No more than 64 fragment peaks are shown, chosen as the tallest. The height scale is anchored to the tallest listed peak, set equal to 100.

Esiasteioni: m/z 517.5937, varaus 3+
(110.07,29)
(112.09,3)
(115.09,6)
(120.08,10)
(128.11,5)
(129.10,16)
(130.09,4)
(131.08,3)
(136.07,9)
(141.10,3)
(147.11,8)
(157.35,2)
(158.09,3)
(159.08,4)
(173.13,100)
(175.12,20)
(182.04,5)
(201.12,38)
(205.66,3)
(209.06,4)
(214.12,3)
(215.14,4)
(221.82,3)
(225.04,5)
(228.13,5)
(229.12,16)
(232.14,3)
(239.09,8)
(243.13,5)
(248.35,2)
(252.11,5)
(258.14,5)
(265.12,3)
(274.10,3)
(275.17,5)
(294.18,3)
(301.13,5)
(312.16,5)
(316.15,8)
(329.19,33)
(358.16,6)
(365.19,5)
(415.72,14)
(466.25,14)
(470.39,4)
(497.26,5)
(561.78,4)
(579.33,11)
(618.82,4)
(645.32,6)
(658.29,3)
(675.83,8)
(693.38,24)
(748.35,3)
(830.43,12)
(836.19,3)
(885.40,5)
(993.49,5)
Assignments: 110.07: imm. H | 112.09: imm. R-NH3 | 136.07: imm. Y | 158.09: y1-NH3 | 173.13: a2 | 175.12: y1 | 201.12: b2 | 228.13: int. NL | 229.12: int. LD | 232.14: y2 | 243.13: int. LE | 252.11: int. HN | 301.13: int. YH | 312.16: y3-NH3 | 316.15: b3 | 329.19: y3 | 358.16: int. DLE | 365.19: int. HNL | 415.72: y7²⁺ | 466.25: y4 | 497.26: y8²⁺ | 561.78: y9²⁺ | 579.33: y5 | 675.83: y11²⁺ | 693.38: y6 | 830.43: y7 | 993.49: y8
Best hit: SLDLEYHNLHPGR (99%)
PTMs: none; Formula: C68H103N21O21; Theoretical neutral mass: 1549.7637 Da; Precursor error: -2.9 ppm; Bond coverage: 11 of 12; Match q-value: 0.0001; Species: Nitrospira moscoviensis; Stretches of unproven order: S1-L2

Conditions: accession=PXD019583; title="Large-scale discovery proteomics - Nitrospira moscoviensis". The biological material was derived from Nitrospira moscoviensis. Conditions of this sample: run type: fraction series; strain: M-1; genome: NZ_CP011801.1; material: cells; medium: NOB mineral salts medium with nitrite; setting: membrane bioreactor, steady state; extract: soluble protein fraction, high pH reversed-phase fractionated; fraction: high pH fraction 4. Digestion enzyme: trypsin. The instrument in this experiment was Q Exactive.